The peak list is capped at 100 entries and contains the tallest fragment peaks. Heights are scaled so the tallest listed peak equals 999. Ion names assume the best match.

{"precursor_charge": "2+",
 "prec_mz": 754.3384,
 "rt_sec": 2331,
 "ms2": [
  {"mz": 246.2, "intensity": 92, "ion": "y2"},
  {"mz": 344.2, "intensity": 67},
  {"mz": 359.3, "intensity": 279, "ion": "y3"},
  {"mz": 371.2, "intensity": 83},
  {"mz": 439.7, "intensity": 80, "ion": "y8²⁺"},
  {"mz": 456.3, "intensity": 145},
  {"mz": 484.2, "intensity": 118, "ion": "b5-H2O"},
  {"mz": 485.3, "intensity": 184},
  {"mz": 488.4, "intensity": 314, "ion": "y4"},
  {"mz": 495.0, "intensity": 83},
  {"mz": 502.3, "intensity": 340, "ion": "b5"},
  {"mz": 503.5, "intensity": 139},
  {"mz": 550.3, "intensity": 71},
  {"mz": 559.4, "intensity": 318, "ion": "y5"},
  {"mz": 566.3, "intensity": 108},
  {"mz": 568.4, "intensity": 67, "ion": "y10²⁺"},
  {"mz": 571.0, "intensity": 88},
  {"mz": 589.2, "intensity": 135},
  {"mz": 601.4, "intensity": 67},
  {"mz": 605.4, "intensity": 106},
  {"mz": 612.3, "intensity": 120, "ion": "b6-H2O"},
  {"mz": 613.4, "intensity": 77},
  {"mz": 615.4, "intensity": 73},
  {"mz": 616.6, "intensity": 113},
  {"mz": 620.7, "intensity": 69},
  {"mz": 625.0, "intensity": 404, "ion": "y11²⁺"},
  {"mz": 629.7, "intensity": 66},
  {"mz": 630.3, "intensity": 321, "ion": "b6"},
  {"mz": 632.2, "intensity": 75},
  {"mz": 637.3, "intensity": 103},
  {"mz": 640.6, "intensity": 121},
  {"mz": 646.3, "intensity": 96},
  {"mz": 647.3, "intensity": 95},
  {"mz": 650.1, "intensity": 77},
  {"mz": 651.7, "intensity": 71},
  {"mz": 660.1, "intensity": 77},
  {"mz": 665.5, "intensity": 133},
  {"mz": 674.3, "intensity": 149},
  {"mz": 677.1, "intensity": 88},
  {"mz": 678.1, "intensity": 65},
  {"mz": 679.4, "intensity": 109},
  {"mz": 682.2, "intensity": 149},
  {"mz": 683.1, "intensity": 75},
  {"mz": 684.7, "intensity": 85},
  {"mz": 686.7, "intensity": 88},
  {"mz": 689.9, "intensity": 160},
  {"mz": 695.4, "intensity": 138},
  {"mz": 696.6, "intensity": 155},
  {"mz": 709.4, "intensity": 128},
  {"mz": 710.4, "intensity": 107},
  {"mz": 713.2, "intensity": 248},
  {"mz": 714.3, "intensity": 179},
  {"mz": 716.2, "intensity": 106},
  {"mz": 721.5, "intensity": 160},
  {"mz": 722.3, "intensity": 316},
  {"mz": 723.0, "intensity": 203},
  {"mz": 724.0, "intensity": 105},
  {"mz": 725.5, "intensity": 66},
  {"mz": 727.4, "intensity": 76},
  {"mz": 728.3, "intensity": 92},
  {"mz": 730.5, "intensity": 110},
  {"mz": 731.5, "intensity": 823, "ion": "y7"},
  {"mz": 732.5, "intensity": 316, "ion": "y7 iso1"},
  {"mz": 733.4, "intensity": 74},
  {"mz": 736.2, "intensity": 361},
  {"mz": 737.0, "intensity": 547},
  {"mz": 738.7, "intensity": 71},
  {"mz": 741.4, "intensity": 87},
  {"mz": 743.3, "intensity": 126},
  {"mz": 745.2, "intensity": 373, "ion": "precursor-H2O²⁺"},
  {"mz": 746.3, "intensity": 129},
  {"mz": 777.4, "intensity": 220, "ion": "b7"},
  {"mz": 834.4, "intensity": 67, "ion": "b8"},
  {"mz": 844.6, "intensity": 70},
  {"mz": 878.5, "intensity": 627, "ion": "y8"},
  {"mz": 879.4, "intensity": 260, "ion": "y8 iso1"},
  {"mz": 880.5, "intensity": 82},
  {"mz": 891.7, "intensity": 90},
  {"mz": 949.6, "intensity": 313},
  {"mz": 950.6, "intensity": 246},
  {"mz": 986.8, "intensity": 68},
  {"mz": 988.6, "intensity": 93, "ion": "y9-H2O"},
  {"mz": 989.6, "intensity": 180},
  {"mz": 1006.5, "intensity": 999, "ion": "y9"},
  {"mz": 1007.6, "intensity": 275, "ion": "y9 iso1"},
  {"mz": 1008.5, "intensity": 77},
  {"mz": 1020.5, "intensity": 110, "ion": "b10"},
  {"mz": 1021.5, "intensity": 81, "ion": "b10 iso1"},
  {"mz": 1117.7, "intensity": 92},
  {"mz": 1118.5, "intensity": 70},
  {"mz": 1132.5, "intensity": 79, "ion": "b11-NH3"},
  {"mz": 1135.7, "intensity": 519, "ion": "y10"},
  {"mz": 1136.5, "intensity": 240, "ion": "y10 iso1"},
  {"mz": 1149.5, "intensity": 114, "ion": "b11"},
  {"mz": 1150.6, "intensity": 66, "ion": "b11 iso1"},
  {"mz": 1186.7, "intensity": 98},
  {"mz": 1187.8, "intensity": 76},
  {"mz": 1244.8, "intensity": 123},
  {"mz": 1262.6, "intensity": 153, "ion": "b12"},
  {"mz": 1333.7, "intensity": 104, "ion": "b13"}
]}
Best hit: GSDLEQM[Oxidation]GDAELAR, probability 0.99
Modified residues: oxidation on M7; Calculated monoisotopic mass: 1506.6620 Da; Share of listed intensity explained: 48%; Bonds covered: 11 of 13; Cleavage: one end was not made by the enzyme; Order not shown by the fragments: G1-D3

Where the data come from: Source species: Clostridioides difficile 050-P50-2011. The peptides result from digestion with trypsin. Fragment spectra were generated by CID and measured on LTQ Orbitrap Elite. The fragment scans are low resolution (about ±0.5 m/z).